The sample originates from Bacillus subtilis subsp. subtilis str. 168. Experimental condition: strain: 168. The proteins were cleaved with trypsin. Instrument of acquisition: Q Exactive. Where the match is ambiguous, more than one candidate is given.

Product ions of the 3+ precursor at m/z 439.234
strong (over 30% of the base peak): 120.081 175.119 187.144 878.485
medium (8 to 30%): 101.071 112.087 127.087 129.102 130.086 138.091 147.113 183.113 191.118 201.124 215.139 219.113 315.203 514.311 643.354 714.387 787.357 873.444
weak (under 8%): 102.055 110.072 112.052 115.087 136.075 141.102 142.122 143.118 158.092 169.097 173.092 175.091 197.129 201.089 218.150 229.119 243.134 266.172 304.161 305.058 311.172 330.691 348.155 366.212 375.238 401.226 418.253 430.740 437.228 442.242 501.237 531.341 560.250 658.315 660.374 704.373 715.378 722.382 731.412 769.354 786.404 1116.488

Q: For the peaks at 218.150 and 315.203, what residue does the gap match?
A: Observed 97.053, residue mass 97.053, matched to proline (P).

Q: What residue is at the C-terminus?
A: K = lysine.

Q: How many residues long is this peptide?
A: 12 amino acid residues.

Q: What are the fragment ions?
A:
ion	m/z
y1	147.113
y2	218.150
y3	315.203
y6	715.378
y7	786.404
y8	873.444
y8^2	437.228
b2	215.139
y1-18	129.102
y1-17	130.086
y2-17	201.124
b2-18	197.129
a2	187.144
imm(E)	102.055
imm(R-17)	112.087

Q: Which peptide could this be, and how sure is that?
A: TIEVSAERDPAK, 99%

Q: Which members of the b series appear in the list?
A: b2.

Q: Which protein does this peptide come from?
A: Glyceraldehyde-3-phosphate dehydrogenase 1 (gapA, P09124), residues 71 to 82.

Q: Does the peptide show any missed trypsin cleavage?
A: 1 (after R8).